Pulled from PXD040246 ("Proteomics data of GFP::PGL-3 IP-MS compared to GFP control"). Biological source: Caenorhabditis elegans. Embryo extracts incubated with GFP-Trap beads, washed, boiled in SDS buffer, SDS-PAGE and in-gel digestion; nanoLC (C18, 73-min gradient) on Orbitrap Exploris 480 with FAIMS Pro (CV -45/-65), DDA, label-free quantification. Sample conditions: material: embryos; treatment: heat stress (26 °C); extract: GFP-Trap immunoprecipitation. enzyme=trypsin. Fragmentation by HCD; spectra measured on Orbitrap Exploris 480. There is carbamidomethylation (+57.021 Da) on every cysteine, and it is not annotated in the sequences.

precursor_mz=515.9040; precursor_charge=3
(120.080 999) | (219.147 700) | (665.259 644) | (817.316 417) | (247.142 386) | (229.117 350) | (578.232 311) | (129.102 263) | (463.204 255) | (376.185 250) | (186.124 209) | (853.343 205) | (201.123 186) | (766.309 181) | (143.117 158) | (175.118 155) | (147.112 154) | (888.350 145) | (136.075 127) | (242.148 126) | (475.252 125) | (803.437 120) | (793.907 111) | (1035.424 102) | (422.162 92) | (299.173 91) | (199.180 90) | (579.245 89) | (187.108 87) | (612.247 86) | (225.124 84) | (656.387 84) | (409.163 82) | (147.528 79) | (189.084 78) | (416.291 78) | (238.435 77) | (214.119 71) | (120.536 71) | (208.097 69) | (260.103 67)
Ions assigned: 175.118 (y1), 463.204 (y3), 578.232 (y4), 665.259 (y5), 766.309 (y6), 853.343 (y7), 247.142 (b2), 475.252 (b4), 219.147 (a2), 189.084 (internal-ST), 201.123 (internal-VE-28), 229.117 (internal-VE), 376.185 (internal-FVE), 120.080 (imm. F)
Sequence: VFVEFASTSDCQR (99%)
Modifications: only the fixed ones | Theoretical neutral mass: 1544.6929 Da | Mass error: -1.8 ppm | Share of listed intensity explained: 60% | Backbone bonds with an ion: 8 of 12 | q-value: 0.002 | Protein match: Splicing factor U2AF 65 kDa subunit (uaf-1, P90978) | Location: 454-466 | Taxon: Caenorhabditis elegans